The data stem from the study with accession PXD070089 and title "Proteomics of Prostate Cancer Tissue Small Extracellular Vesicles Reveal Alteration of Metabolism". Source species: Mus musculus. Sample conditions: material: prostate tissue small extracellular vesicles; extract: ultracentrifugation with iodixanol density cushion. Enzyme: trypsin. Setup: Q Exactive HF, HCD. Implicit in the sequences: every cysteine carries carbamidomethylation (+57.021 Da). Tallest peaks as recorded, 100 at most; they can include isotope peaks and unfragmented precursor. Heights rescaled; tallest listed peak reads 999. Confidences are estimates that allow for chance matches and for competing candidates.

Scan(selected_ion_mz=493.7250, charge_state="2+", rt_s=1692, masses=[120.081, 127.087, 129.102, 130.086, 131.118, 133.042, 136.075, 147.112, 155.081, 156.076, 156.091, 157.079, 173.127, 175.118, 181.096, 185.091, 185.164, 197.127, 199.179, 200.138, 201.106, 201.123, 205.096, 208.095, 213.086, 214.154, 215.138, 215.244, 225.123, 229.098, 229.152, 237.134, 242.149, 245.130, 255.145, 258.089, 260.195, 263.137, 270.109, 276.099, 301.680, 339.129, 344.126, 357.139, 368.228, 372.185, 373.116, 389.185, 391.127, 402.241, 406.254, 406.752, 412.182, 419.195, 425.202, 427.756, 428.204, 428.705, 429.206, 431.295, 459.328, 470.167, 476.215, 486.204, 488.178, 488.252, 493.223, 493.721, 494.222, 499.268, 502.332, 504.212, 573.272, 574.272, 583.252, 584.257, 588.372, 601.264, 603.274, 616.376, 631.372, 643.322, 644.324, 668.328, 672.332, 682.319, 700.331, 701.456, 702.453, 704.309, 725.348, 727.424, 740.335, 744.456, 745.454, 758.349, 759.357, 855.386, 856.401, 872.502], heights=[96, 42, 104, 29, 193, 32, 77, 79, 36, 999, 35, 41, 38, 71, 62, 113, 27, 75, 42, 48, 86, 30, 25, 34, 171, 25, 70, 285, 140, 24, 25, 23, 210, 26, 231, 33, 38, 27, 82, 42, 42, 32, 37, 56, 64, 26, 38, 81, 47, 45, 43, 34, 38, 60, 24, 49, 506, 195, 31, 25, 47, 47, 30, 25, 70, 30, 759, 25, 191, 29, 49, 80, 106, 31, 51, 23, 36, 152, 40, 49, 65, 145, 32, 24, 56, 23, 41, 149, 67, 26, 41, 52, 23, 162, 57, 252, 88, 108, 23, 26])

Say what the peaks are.
  156.08 y1
  255.15 y2
  368.23 y3
  499.27 y4
  643.32 y6
  758.35 y7
  428.20 y8++
  229.10 b2
  344.13 b3
  488.18 b5
  237.13 y2-H2O
  740.34 y7-H2O
  419.20 y8-H2O++
  470.17 b5-H2O
  201.11 a2
  493.72 precursor++
  258.09 internal GSM-H2O
  270.11 internal PDG
  276.10 internal GSM
  357.14 internal PDGS
  389.19 internal GSML
  391.13 internal DGSM
  601.26 internal PDGSML
  157.08 y1 13C
  428.71 y8++ 13C
  429.21 y8++ 13C2
  644.32 y6 13C
  759.36 y7 13C

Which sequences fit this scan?
MPDGSMLVH - 99%

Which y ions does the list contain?
y1, y2, y3, y4, y6, y7 and y8.

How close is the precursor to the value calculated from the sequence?
Calc. m/z 493.7253, error -0.7 ppm.

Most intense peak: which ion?
That peak, m/z 156.076, is y1: the last residue (H), charge 1+.

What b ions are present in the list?
b2, b3 and b5.